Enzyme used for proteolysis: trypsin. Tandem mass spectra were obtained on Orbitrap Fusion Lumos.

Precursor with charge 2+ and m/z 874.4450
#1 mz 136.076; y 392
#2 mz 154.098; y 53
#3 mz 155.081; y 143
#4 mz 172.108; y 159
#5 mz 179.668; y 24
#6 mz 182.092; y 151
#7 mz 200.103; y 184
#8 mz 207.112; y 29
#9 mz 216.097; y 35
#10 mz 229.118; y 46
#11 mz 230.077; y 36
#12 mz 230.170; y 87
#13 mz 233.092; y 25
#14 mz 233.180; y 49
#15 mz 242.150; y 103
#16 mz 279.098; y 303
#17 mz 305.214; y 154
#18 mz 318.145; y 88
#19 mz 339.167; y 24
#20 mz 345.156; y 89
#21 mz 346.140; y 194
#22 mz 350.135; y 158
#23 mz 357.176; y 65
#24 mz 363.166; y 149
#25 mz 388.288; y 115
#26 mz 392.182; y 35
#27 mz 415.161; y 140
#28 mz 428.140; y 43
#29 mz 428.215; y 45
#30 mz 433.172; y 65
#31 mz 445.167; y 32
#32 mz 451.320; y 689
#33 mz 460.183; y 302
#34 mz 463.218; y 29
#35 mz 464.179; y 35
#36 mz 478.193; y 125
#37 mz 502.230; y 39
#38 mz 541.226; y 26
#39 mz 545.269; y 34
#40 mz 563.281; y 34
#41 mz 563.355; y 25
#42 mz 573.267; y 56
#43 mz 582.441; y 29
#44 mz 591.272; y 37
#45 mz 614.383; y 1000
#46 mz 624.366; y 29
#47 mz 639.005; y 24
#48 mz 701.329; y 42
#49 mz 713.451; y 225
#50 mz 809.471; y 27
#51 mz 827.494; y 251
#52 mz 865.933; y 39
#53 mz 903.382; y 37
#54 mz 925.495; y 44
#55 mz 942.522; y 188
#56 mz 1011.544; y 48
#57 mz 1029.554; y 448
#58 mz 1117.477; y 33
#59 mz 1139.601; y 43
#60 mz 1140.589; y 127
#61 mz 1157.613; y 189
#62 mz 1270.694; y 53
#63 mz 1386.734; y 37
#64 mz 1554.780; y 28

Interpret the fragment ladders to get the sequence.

The neutral mass is 1746.875 Da for the 2+ precursor at m/z 874.4450.

y series read C-terminus first; origin at water plus a proton (19.018):
y1 451.320: +432.302 = K(+304.21)
y2 614.383: +163.063 = Y
y3 713.451: +99.068 = V
y4 827.494: +114.043 = N
y5 942.522: +115.028 = D
y6 1029.554: +87.032 = S
y7 1157.613: +128.059 = Q
y8 1270.694: +113.081 = L/I
From: last y ion; to: whole peptide (MH+); difference: 477.19 = an open gap

Stepping through the b ions from the N-terminus, beginning from a proton (1.007):
b2 200.103: +199.096 = maybe A + Q; order not shown
b3 363.166: +163.063 = Y
b4 478.193: +115.027 = D
b5 591.272: +113.079 = L/I

Partial sequence: {199.096}YDLQSDNVYK[+304.2071]. L is written for L/I.

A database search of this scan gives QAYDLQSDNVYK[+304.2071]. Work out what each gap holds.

QA weighs 199.096, for the gap of 199.096.
The whole peptide comes to 1746.875 Da, against 1746.875 measured.

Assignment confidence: secure
Interpreted peaks:
* 136.076 = Y immonium
* 172.108 = a2
* 182.092 = b2-H2O
* 200.103 = b2
* 216.097 = int. QS
* 229.118 = int. DL
* 230.077 = int. DN
* 242.150 = int. LQ
* 279.098 = int. YD
* 305.214 = whole tag
* 345.156 = b3-H2O
* 346.140 = b3-NH3
* 350.135 = int. AYD
* 357.176 = int. DLQ
* 363.166 = b3
* 392.182 = int. YDL
* 445.167 = int. QSDN
* 451.320 = y1
* 460.183 = b4-H2O
* 463.218 = int. AYDL
* 478.193 = b4
* 563.281 = a5
* 573.267 = b5-H2O
* 591.272 = b5
* 614.383 = y2
* 701.329 = b6-H2O
* 713.451 = y3
* 827.494 = y4
* 865.933 = precursor-NH3++
* 903.382 = b8-H2O
* 925.495 = y5-NH3
* 942.522 = y5
* 1011.544 = y6-H2O
* 1029.554 = y6
* 1117.477 = b10-NH3
* 1139.601 = y7-H2O
* 1140.589 = y7-NH3
* 1157.613 = y7
* 1270.694 = y8